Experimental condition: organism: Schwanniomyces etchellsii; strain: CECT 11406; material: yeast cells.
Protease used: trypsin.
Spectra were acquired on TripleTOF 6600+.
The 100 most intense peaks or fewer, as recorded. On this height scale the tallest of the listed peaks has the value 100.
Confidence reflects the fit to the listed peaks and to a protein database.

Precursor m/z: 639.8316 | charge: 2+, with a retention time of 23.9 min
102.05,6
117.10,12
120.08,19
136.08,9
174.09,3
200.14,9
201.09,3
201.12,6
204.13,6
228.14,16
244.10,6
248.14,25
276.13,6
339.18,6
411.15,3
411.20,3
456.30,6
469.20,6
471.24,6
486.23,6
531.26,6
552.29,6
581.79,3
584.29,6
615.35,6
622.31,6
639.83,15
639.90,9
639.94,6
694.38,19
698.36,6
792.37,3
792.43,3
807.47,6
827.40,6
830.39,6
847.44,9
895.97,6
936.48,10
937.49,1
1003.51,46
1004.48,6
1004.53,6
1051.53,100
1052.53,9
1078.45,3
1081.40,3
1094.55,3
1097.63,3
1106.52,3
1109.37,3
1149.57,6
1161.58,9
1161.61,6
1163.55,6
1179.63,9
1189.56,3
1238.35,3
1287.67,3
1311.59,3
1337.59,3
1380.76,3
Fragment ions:
* 204.13 = y2 +GK
* 694.38 = y6
* 807.47 = y7 +I
* 1051.53 = y9 +DE
* 228.14 = b2 +VQ
* 698.36 = b6
* 339.18 = y6-NH3^2
* 1161.58 = y10-H2O
* 581.79 = y10-NH3^2
* 200.14 = a2
* 639.83 = precursor^2
* 471.24 = internal-DEIL
* 120.08 = immonium F
* 1052.53 = y9 isotope
Peptide matches:
- VQDEILETFGK - confident, 98%
Monoisotopic mass: 1277.6503 Da
Precursor error: -1.3 ppm
Share of listed intensity explained: 42%
Bonds covered: 5 of 10
Observed mass: 1277.649 Da
Residues whose order the peaks leave open: V1-Q2, D3-E4, E7-F9, G10-K11